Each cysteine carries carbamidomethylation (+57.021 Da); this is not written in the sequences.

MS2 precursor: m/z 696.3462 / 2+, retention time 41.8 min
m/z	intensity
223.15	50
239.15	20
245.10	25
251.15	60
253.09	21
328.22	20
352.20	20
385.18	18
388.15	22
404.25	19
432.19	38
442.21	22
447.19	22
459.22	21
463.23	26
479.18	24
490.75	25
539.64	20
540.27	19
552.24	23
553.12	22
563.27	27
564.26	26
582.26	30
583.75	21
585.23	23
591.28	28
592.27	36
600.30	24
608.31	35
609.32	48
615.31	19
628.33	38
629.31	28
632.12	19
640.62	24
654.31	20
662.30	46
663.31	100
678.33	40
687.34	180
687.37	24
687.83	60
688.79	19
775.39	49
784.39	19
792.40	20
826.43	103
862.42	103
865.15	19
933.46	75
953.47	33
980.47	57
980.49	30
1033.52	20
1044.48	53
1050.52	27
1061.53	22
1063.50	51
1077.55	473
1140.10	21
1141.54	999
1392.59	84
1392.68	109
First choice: HIPM[Oxidation]AAFQTGFR, probability 0.90
Elemental formula: C63H94N18O16S
Calculated mass: 1390.6816 Da
Precursor neutral mass: 1390.678 Da
Stretches of unproven order: H1-I2, M4-A5, A6-F7, Q8-R12
Identified fragments: 608.31 is y5 | 826.43 is y7 +AF | 1044.48 is y9 +M[Oxidation]A | 1141.54 is y10 +P | 251.15 is b2 +HI | 784.39 is b7 | 463.23 is y4-NH3 | 591.28 is y5-NH3 | 980.49 is y9-CH4SO | 1077.55 is y10-CH4SO | 223.15 is a2 | 687.34 is p-H2O++ | 687.83 is p-NH3++ | 245.10 is PM[Oxidation] internal

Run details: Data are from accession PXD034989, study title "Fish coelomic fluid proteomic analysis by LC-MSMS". Proteolysis was carried out with trypsin. The data come from timsTOF Pro.